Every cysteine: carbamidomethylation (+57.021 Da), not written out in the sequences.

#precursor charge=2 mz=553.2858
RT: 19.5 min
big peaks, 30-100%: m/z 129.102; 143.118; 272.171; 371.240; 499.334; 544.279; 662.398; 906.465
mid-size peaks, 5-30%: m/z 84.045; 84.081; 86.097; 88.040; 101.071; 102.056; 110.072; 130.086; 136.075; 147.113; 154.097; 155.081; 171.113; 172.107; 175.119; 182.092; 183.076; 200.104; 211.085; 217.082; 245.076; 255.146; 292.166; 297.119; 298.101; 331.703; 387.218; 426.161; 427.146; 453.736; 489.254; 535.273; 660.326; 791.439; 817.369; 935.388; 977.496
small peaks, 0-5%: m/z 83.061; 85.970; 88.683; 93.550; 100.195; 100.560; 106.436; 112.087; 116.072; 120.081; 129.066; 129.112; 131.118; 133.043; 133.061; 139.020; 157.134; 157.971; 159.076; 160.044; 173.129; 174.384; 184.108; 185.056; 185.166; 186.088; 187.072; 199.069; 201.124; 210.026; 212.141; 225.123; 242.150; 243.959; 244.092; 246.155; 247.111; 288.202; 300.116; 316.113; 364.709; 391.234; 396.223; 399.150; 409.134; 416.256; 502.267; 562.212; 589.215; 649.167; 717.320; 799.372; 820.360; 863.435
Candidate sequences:
1) QADEYKVPR (0.99)
Mods: none | Formula: C48H76N14O16 | Calculated monoisotopic mass: 1104.5564 Da | Bonds covered: 8 of 8 | Neutral mass: 1104.557 Da | Order taken from the database: none
Ion assignments:
175.12  y1
272.17  y2
371.24  y3
499.33  y4
662.40  y5
331.70  y5^2
791.44  y6
396.22  y6^2
906.47  y7
453.74  y7^2
977.50  y8
489.25  y8^2
200.10  b2
255.15  y2-17
387.22  y6-18^2
182.09  b2-18
183.08  b2-17
297.12  b3-18
298.10  b3-17
426.16  b4-18
427.15  b4-17
717.32  b6-18
817.37  b7-17
101.07  a1
172.11  a2
544.28  p-18^2
159.08  int(AD-28)
187.07  int(AD)
217.08  int(DE-28)
245.08  int(DE)
292.17  int(YK)
316.11  int(ADE)
391.23  int(YKV)
84.05  imm E-18
84.08  imm K-17
88.04  imm D
102.06  imm E
112.09  imm R-17
129.11  imm R
136.08  imm Y

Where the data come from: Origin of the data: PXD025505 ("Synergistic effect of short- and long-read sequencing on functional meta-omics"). Sample conditions: organism: human gut metagenome; material: feces; clinical group: healthy; extract: protein fraction from sequential DNA/RNA/protein extraction, in-gel tryptic digest. The digest was prepared with trypsin. Note that the instrument was Q Exactive HF.